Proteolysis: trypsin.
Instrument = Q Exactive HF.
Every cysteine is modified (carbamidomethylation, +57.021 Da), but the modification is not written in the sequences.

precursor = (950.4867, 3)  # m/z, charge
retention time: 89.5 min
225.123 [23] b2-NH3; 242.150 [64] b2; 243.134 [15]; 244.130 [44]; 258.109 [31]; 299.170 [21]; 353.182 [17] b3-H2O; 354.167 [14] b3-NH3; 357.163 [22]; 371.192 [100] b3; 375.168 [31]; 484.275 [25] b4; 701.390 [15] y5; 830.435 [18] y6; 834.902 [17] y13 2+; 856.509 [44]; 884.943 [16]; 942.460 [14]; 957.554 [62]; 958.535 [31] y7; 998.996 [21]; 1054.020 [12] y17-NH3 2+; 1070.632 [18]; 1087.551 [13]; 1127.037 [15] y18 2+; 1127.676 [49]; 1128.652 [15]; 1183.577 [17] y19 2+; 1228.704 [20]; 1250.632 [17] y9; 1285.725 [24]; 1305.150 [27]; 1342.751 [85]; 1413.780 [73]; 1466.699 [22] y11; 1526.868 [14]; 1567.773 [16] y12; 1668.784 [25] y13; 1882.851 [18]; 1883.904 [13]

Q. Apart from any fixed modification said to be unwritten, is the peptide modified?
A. The answer is yes: acetylation on K19.

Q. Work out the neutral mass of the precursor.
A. The expression (m/z − 1.00728) × 3 evaluates to 2848.438 Da.

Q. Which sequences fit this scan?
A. IQEIIEQLDVTTSEYEKEK(ac)LNER
Confidence in the match: very high
Probably co-isolated: SVGMIAGGTGITPMLQVIR/2 at m/z 951.02, with b3 244.130; b4 375.168; y7 856.509; y8 957.554; y9 1070.632; y11 1228.704; y12 1285.725; y13 1342.751; y14 1413.780; y15 1526.868